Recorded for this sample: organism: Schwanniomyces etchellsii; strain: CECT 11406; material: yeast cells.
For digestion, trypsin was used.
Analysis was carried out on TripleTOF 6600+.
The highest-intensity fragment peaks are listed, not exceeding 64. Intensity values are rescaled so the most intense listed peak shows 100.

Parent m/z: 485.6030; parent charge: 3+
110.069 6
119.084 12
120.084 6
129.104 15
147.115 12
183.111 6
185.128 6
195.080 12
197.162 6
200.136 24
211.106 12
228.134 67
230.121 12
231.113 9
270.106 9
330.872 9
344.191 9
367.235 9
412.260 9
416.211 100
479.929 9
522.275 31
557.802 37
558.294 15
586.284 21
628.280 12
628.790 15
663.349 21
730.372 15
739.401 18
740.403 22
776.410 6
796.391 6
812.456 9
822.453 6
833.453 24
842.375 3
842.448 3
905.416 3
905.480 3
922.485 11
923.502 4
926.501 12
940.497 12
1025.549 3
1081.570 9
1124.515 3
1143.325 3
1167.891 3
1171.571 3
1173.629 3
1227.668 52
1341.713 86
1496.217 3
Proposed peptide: INIAANKNTVPGDK [99%]
PTMs: none
Mass error: -1.2 ppm
Bond coverage: 7 of 13
Annotation:
110.069 6 none
119.084 12 none
120.084 6 none
129.104 15 y1-H2O
147.115 12 y1
183.111 6 none
185.128 6 int. IA
195.080 12 none
197.162 6 none
200.136 24 a2
211.106 12 b2-NH3
228.134 67 b2
230.121 12 none
231.113 9 none
270.106 9 int. PGD
330.872 9 none
344.191 9 int. KNT
367.235 9 none
412.260 9 b4
416.211 100 y4
479.929 9 precursor-NH3(3+)
522.275 31 y10(2+)
557.802 37 y11(2+)
558.294 15 none
586.284 21 none
628.280 12 none
628.790 15 none
663.349 21 none
730.372 15 y7
739.401 18 none
740.403 22 none
776.410 6 none
796.391 6 none
812.456 9 none
822.453 6 b8-NH3
833.453 24 none
842.375 3 none
842.448 3 none
905.416 3 none
905.480 3 none
922.485 11 none
923.502 4 b9-NH3
926.501 12 none
940.497 12 none
1025.549 3 y10-H2O
1081.570 9 none
1124.515 3 none
1143.325 3 none
1167.891 3 none
1171.571 3 none
1173.629 3 none
1227.668 52 y12
1341.713 86 y13
1496.217 3 none